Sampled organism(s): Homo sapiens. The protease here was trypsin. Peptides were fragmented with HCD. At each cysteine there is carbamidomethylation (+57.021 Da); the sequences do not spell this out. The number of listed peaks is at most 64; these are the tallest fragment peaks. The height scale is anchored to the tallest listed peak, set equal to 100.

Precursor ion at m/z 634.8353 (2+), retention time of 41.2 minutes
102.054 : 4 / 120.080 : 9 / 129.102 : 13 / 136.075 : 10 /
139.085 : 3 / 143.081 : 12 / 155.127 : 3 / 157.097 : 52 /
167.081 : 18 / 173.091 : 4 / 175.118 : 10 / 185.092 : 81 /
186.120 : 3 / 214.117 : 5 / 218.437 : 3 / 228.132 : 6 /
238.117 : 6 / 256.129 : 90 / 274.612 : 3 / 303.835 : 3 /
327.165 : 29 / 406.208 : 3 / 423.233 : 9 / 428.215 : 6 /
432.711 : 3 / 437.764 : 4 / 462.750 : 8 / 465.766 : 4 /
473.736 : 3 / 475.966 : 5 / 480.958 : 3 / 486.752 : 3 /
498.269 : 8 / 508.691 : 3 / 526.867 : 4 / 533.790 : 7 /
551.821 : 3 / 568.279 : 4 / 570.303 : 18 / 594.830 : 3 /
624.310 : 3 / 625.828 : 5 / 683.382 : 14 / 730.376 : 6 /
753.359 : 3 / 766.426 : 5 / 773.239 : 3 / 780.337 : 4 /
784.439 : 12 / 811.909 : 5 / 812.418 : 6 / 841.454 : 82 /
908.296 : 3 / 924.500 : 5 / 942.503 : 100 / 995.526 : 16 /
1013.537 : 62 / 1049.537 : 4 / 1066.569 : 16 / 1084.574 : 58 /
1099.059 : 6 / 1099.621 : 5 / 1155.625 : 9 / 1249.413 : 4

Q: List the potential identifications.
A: [Acetyl]-AAAATGTIFTFR (secure)

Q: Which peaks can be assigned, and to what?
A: 120.080: immonium F, 143.081: int. AA, 157.097: a2, 167.081: b2-H2O, 173.091: int. AT, 175.118: y1, 185.092: b2, 214.117: int. AAA, 228.132: a3, 238.117: b3-H2O, 256.129: b3, 327.165: b4, 406.208: y3-NH3, 423.233: y3, 428.215: b5, 462.750: y8-H2O(2+), 498.269: y9-H2O(2+), 533.790: y10-H2O(2+), 568.279: b7-H2O, 570.303: y4, 625.828: precursor-H2O(2+), 683.382: y5, 766.426: y6-H2O, 784.439: y6, 841.454: y7, 924.500: y8-H2O, 942.503: y8, 995.526: y9-H2O, 1013.537: y9, 1066.569: y10-H2O, 1084.574: y10, 1155.625: y11

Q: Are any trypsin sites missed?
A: It has none.

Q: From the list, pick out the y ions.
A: y1, y3, y4, y5, y6, y7, y8, y9, y10 and y11.

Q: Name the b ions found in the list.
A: b2, b3, b4 and b5.

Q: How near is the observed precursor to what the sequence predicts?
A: Against the calculated m/z of 634.8353, the error is 0.0 ppm.